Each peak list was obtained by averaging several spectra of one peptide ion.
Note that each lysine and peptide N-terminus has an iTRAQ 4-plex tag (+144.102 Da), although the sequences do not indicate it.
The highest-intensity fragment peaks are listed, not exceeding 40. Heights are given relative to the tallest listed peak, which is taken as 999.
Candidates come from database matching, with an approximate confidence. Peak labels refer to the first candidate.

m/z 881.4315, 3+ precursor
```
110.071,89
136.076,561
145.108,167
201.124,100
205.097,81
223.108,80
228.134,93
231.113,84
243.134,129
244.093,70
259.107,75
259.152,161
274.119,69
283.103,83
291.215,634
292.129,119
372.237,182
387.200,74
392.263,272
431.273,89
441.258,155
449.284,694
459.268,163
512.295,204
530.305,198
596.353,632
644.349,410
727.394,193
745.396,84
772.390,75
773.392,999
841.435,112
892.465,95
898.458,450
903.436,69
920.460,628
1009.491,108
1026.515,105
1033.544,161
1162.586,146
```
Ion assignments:
291.215 → y1
392.263 → y2
449.284 → y3
596.353 → y4
727.394 → y5
841.435 → y6
898.458 → y7
1026.515 → y8
259.152 → b1
372.237 → b2
459.268 → b3
530.305 → b4
644.349 → b5
773.392 → b6
920.460 → b7
1033.544 → b8
1162.586 → b9
1009.491 → y8-NH3
441.258 → b3-H2O
512.295 → b4-H2O
903.436 → b7-NH3
431.273 → a3
745.396 → a6
892.465 → a7
201.124 → int IS
205.097 → int FG
243.134 → int LE
244.093 → int NE
292.129 → int YQ
136.076 → Imm-Y
145.108 → cleaved tag
Sequence: NISANEFLEFGSYQGNMFGTK - very strong
Molecular formula: C113[13C]6H176N28[15N]2O36S | Calculated monoisotopic mass: 2641.2726 Da | Explained intensity: 92%

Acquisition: Sample: Plasmodium falciparum. Method used for fragmentation: HCD.